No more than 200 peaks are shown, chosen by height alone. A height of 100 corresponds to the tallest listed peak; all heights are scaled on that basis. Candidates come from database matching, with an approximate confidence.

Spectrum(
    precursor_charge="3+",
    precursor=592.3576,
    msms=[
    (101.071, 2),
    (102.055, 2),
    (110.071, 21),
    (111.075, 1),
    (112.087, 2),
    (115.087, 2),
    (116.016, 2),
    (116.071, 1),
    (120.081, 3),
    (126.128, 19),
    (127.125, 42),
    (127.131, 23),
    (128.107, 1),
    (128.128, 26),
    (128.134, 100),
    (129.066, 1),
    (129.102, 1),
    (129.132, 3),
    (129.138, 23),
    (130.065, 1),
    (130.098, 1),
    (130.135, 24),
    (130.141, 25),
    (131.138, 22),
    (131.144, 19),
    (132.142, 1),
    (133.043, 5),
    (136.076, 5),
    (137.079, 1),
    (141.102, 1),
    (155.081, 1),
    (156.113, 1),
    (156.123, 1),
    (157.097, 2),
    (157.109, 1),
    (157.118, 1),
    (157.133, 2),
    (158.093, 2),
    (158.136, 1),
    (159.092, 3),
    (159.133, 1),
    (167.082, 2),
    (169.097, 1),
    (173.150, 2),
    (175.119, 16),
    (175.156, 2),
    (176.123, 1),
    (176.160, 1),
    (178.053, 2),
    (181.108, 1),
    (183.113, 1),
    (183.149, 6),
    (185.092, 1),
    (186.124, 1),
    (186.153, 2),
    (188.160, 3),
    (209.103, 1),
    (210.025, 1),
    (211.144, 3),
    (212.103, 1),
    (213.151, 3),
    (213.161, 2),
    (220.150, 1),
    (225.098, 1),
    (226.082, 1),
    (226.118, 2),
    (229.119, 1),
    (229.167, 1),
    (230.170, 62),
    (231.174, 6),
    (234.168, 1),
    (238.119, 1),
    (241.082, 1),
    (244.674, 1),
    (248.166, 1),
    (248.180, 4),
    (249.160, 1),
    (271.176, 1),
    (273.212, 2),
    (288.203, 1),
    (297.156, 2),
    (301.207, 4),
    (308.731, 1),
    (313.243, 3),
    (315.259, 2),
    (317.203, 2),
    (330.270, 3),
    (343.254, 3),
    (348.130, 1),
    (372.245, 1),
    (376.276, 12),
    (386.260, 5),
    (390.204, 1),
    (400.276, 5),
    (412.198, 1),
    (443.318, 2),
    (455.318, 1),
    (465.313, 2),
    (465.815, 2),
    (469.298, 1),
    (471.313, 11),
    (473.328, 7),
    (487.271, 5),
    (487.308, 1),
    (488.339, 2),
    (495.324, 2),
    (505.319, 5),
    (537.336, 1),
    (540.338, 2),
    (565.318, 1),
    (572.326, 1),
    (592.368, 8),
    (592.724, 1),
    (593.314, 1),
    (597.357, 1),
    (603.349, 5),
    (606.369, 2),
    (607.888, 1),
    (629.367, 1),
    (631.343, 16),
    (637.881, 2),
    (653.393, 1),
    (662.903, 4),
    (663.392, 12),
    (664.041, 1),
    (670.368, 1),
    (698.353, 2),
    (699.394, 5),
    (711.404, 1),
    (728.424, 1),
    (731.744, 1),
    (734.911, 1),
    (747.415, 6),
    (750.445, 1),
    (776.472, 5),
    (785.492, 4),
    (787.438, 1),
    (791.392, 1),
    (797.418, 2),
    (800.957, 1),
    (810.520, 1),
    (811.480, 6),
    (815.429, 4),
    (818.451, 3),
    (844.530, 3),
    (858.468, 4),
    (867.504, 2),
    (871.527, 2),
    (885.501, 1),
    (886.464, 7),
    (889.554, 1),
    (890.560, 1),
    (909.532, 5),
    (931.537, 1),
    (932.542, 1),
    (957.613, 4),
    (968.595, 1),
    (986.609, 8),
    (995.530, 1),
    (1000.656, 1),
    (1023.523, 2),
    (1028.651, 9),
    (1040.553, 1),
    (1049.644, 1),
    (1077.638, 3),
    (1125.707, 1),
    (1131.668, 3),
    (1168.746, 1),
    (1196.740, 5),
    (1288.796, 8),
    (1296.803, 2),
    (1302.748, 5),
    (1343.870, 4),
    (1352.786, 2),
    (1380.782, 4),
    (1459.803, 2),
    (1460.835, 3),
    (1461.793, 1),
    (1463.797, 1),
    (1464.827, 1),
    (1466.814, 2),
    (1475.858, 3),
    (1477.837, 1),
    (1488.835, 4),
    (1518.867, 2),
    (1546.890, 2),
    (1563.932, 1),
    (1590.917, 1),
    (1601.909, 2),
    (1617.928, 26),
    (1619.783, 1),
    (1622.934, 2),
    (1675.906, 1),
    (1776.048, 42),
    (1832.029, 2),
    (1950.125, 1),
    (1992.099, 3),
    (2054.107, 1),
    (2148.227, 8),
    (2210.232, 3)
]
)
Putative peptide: [+229.1629]-AADK[+229.1629]LAPAQYIR (99%)
PTMs: a TMT 6/10/11-plex tag on the N-terminus and a TMT 6/10/11-plex tag on K4
Formula: C75[13C]8H137N19[15N]2O21
Matched intensity: 52%
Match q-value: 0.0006
From protein: SNW domain-containing protein 1 (SNW1, Q13573)
Matched peaks: 175.119: y1 | 288.203: y2 | 747.415: y6 | 818.451: y7 | 931.537: y8 | 1288.796: y9 | 301.207: b1 | 372.245: b2 | 487.271: b3 | 844.530: b4 | 957.613: b5 | 1028.651: b6 | 1125.707: b7 | 1196.740: b8 | 662.903: b9++ | 157.109: y1-H2O | 158.093: y1-NH3 | 271.176: y2-NH3 | 273.212: a1 | 1000.656: a6 | 1168.746: a8 | 101.071: imm(Q) | 112.087: imm(R-NH3) | 136.076: imm(Y) | 230.170: intact tag | 126.128: reporter ion | 127.125: reporter ion | 127.131: reporter ion | 128.128: reporter ion | 128.134: reporter ion | 129.132: reporter ion | 129.138: reporter ion | 130.135: reporter ion | 130.141: reporter ion | 131.138: reporter ion | 131.144: reporter ion | 132.142: reporter ion 13C | 137.079: imm(Y) 13C | 176.123: y1 13C | 231.174: intact tag 13C

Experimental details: Derived from Homo sapiens. Pilot study mapping proteome and phosphoproteome changes in Barrett's esophagus lesions versus paired adjacent normal squamous tissue and biopsies from non-Barrett's patients. Two cohorts of ten biopsies each (discovery, deeply fractionated; validation, shallow) were TMT-multiplexed, with phosphopeptide enrichment. Sample conditions: material: esophageal biopsy; multiplexed: Barrett's esophagus, paired adjacent normal and non-Barrett's control biopsies. The proteins underwent trypsin digestion. The instrument used was Q Exactive HF-X. Processing: isotope clusters collapsed and converted to charge 1; other peaks left as measured.